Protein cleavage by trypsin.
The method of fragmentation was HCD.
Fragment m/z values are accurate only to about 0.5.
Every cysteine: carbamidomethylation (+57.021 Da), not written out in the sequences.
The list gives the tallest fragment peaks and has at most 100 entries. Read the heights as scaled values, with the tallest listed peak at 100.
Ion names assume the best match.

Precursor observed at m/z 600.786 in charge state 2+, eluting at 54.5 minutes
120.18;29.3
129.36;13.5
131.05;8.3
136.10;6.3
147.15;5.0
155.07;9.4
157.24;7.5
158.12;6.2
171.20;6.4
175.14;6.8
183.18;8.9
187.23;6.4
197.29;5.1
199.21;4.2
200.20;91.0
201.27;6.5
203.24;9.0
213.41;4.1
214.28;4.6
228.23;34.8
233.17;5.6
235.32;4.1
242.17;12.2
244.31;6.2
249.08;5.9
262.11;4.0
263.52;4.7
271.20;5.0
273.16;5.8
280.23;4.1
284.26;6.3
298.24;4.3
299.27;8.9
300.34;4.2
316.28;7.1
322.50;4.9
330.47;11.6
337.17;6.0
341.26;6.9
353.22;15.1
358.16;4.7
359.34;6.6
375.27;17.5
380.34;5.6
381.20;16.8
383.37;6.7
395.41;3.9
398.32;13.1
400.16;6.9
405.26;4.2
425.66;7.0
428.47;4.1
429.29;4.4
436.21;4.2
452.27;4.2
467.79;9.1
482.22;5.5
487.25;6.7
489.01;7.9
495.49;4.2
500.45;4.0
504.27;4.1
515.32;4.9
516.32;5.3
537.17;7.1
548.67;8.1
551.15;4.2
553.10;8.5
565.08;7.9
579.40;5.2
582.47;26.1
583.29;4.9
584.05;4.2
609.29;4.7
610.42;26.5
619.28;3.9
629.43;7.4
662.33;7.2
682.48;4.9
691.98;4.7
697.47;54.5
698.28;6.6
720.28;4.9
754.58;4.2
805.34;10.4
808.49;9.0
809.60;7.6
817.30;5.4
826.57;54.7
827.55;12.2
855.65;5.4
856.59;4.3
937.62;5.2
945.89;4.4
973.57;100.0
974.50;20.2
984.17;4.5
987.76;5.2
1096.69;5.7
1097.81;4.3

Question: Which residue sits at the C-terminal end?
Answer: R, arginine.

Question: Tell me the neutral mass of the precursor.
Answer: Computed: 1199.557 Da. Method: (m/z − 1.00728) × 2.

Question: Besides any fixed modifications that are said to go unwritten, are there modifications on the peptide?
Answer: No reportable modification.

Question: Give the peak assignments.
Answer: 175.14 -> y1, 610.42 -> y6, 697.47 -> y7, 826.57 -> y8, 973.57 -> y9, 228.23 -> b2, 375.27 -> b3, 504.27 -> b4, 157.24 -> y1-18, 808.49 -> y8-18, 200.20 -> a2, 120.18 -> imm(F), 136.10 -> imm(Y), 698.28 -> y7 iso1, 827.55 -> y8 iso1, 974.50 -> y9 iso1

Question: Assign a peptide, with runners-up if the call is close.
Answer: NLFESGAGYSR 99%

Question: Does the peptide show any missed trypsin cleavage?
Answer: Zero missed sites.

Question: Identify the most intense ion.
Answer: Assignment for m/z 973.57: y9, i.e. the last 9 residues (FESGAGYSR), charge 1+.

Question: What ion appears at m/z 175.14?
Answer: That's y1 at m/z 175.14, in other words the last residue (R), charge 1+.

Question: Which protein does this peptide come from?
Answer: DUF2087 domain-containing protein (DR_1104, Q9RVC5), residues 36 to 46.